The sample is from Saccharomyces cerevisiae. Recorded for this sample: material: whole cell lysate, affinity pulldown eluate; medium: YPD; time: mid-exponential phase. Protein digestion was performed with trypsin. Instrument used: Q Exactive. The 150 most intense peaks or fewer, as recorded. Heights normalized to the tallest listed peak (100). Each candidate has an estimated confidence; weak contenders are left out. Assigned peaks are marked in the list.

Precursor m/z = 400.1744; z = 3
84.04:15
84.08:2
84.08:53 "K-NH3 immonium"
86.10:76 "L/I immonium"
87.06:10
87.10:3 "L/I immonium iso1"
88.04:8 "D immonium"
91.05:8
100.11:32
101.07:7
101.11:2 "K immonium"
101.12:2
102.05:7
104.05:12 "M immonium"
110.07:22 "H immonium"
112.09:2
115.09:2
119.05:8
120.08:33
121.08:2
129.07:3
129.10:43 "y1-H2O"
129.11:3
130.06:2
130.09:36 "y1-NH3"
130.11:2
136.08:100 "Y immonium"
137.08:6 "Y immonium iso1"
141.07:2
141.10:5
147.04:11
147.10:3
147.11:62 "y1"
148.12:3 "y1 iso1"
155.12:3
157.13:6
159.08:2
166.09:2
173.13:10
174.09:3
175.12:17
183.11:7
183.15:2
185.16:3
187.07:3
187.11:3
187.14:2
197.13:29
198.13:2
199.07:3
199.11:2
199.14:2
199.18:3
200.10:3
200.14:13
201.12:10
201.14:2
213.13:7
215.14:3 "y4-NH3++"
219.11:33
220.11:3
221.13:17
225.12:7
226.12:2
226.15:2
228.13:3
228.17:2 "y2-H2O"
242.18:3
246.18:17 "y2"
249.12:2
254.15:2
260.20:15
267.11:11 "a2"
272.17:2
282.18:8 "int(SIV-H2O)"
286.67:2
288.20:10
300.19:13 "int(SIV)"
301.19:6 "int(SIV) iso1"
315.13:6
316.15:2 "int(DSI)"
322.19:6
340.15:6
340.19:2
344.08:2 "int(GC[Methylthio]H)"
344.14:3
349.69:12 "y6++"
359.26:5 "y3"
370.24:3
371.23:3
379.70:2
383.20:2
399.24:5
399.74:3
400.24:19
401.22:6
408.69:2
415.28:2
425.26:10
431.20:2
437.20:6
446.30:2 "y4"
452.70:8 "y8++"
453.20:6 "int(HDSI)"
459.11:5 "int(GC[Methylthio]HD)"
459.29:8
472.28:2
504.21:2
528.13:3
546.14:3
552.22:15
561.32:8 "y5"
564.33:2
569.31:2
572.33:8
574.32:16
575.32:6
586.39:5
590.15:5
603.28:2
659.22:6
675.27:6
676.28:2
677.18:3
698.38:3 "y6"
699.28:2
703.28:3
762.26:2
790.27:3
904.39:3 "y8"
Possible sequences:
  YMGC[Methylthio]HDSIVK, 99%
PTMs: methylthio (MMTS) blocking on C4
Formula: C50H79N13O15S3
Precursor mass error: +2.7 ppm
Matched intensity: 48%
Bonds covered: 7 of 9
Source protein: Midasin (MDN1, Q12019)
Location: 331-340
Neutral mass: 1197.501 Da